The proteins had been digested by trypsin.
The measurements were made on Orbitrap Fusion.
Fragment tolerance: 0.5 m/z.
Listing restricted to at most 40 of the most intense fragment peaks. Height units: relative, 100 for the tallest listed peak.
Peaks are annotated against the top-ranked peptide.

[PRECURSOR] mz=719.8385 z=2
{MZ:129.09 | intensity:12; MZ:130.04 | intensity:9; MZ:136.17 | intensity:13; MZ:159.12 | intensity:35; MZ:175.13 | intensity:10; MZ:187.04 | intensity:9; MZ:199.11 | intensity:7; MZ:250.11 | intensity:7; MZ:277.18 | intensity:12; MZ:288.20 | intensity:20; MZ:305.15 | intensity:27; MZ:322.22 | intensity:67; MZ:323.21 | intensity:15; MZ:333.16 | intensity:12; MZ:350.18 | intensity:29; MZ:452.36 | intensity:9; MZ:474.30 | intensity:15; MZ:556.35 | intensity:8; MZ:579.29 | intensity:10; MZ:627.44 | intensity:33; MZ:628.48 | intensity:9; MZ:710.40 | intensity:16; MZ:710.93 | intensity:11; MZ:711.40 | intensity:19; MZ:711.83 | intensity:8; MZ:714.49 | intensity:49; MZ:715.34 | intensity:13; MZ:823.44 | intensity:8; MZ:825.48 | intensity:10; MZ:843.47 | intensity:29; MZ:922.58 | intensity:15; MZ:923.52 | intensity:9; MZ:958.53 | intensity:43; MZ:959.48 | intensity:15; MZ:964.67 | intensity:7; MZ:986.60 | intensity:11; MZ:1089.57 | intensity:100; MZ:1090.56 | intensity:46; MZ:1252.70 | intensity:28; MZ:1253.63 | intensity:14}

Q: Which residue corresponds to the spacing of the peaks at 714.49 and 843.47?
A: The gap amounts to 128.98; the matching residue is glutamate (E) at residue mass 129.04.

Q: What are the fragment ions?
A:
Y immonium: 136.17
y(1): 175.13
y(2): 288.20
a(2): 322.22
b(2)-NH3: 333.16
b(2): 350.18
y(5): 627.44
y(5) M+1: 628.48
precursor-H2O++: 710.93
y(6): 714.49
y(6) M+1: 715.34
y(7)-H2O: 825.48
y(7): 843.47
y(8): 958.53
y(8) M+1: 959.48
y(9): 1089.57
y(9) M+1: 1090.56
y(10): 1252.70
y(10) M+1: 1253.63

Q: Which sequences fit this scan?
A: WYMDESPIEIR, 0.99

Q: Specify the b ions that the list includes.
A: b2.

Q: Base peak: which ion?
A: m/z 1089.57 represents y(9), namely the last 9 residues (MDESPIEIR), charge 1+.

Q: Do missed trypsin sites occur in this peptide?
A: None present.

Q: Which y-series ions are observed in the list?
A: y1, y2, y5, y6, y7, y8, y9 and y10.